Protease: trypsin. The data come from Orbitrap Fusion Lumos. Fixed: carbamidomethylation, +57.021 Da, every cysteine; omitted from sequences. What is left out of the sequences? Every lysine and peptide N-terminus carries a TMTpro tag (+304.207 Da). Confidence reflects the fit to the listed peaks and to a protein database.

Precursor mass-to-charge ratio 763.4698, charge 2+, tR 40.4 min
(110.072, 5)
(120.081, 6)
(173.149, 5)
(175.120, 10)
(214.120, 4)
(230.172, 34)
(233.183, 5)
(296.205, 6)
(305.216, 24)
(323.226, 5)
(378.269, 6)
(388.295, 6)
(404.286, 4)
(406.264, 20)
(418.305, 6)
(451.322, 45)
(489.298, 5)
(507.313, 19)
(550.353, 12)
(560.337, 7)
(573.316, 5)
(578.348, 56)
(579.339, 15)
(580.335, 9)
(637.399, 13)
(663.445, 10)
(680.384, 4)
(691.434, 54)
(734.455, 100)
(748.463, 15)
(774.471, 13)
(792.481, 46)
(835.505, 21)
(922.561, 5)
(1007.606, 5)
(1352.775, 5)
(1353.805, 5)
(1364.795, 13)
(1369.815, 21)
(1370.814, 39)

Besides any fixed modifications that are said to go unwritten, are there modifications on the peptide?
No, none.

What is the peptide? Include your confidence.
  TTALTPWK - high

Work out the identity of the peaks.
305.22 = tag ion, 378.27 = a1, 406.26 = b1, 451.32 = y1, 489.30 = b2-H2O, 507.31 = b2, 550.35 = a3, 560.34 = b3-H2O, 578.35 = b3, 637.40 = y2, 691.43 = b4, 734.46 = y3, 774.47 = b5-H2O, 792.48 = b5, 835.51 = y4

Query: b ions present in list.
b1, b2, b3, b4 and b5.

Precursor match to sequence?
The theoretical value, m/z 763.4653, yields a relative error of +5.9 ppm.